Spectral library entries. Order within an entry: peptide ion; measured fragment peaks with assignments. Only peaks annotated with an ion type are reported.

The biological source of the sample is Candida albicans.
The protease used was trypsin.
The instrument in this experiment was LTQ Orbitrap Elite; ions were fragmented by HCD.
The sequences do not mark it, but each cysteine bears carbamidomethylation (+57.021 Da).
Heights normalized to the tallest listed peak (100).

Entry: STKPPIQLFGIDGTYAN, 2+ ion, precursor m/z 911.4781
[
pic 101.072 / 6 [Q immonium]
pic 120.082 / 18 [F immonium]
pic 133.062 / 45 [y1]
pic 136.076 / 100 [Y immonium]
pic 187.073 / 22 [y2-NH3]
pic 189.088 / 4 [b2]
pic 204.099 / 30 [y2]
pic 256.094 / 9 [DGT-H2O internal]
pic 274.104 / 9 [DGT internal]
pic 286.142 / 5 [GID internal]
pic 299.173 / 7 [b3-H2O]
pic 304.131 / 7 [GTY-H2O internal]
pic 308.199 / 12 [PPI internal]
pic 317.186 / 5 [b3]
pic 318.183 / 5 [LFG internal]
pic 322.142 / 5 [GTY internal]
pic 339.204 / 5 [PIQ internal]
pic 367.163 / 10 [y3]
pic 393.180 / 4 [GTYA internal]
pic 433.212 / 5 [FGID internal]
pic 436.255 / 25 [PPIQ internal]
pic 508.206 / 6 [y5-NH3]
pic 549.344 / 15 [PPIQL internal]
pic 624.370 / 6 [b6]
pic 696.413 / 11 [PPIQLF internal]
pic 752.432 / 8 [b7]
pic 865.520 / 9 [b8]
pic 1012.588 / 5 [b9]
pic 1069.612 / 6 [b10]
pic 1182.683 / 6 [b11]
pic 1297.705 / 5 [b12]
pic 1437.792 / 8 [b14-H2O]
pic 1455.798 / 8 [b14]
pic 1505.764 / 5 [y14]
]
How sure: firm, 99%

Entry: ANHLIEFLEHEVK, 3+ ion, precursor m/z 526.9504
[
pic 102.056 / 16 [E immonium]
pic 110.072 / 57 [H immonium]
pic 120.082 / 100 [F immonium]
pic 129.103 / 34 [y1-H2O]
pic 130.087 / 27 [y1-NH3]
pic 147.114 / 37 [y1]
pic 246.183 / 11 [y2]
pic 305.136 / 6 [b3-H2O]
pic 323.148 / 21 [b3]
pic 348.168 / 7 [HEV-H2O internal]
pic 357.215 / 5 [y3-H2O]
pic 366.181 / 6 [HEV internal]
pic 396.153 / 12 [EHE internal]
pic 419.203 / 6 [b4-NH3]
pic 436.232 / 9 [b4]
pic 512.287 / 12 [y4]
pic 549.315 / 8 [b5]
pic 641.329 / 14 [y5]
pic 678.361 / 9 [b6]
pic 754.410 / 6 [y6]
pic 901.482 / 6 [y7]
]
How sure: firm, 99%

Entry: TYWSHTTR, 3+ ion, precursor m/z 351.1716
[
pic 110.072 / 70 [H immonium]
pic 112.088 / 8 [R-NH3 immonium]
pic 136.077 / 100 [Y immonium]
pic 159.093 / 80 [W immonium]
pic 175.120 / 29 [y1]
pic 197.105 / 5 [SH-CO internal]
pic 225.100 / 23 [SH internal]
pic 237.125 / 94 [a2]
pic 248.637 / 15 [y4-H2O²⁺]
pic 257.642 / 32 [y4²⁺]
pic 276.168 / 14 [y2]
pic 292.152 / 14 [y5-H2O²⁺]
pic 301.158 / 20 [y5²⁺]
pic 308.137 / 6 [SHT-H2O internal]
pic 326.150 / 6 [SHT internal]
pic 377.218 / 39 [y3]
pic 385.685 / 38 [y6-NH3²⁺]
pic 394.199 / 11 [y6²⁺]
pic 496.267 / 5 [y4-H2O]
pic 514.276 / 32 [y4]
pic 583.298 / 10 [y5-H2O]
pic 601.309 / 79 [y5]
pic 787.390 / 10 [y6]
]
How sure: firm, 99%